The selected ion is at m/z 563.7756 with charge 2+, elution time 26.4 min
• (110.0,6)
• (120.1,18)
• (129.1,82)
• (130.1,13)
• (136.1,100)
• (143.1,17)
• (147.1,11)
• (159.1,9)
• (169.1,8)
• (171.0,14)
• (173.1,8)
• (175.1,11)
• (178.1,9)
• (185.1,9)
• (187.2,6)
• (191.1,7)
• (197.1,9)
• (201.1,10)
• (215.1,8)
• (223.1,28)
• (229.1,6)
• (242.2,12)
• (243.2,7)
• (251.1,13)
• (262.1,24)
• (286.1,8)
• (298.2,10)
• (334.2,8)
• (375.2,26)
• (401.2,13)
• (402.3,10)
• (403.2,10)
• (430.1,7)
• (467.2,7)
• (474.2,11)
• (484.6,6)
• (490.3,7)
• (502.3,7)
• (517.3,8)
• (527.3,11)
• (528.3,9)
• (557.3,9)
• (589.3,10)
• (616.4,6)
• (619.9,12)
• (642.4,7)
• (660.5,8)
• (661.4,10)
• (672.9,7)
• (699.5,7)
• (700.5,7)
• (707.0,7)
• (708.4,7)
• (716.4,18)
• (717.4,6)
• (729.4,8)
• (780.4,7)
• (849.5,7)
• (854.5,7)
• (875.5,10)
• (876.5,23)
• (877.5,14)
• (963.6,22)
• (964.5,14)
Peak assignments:
  159.1 imm(W)
  223.1 a2
  251.1 b2
  262.1 y2
  334.2 b3-H2O
  375.2 y3
  467.2 b4
  474.2 y4
  642.4 y5-H2O
  660.5 y5
  876.5 y7
  877.5 y7 iso1
  963.6 y8
  964.5 y8 iso1
Candidates, best first:
1. YSTDWVLKD [0.99]
Formula: C52H75N11O17 | Monoisotopic mass: 1125.5342 Da | Mass error: +2.1 ppm

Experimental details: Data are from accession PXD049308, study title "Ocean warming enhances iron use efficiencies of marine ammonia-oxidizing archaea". The specimen is from Nitrosopumilus maritimus SCM1. Conditions of this sample: strain: SCM1; material: whole cells; medium: trace metal clean medium with 1 mM ammonia. Enzyme used for proteolysis: trypsin. The spectra were recorded on Orbitrap Fusion. Fragments were measured at unit resolution, so match them within 0.5 m/z.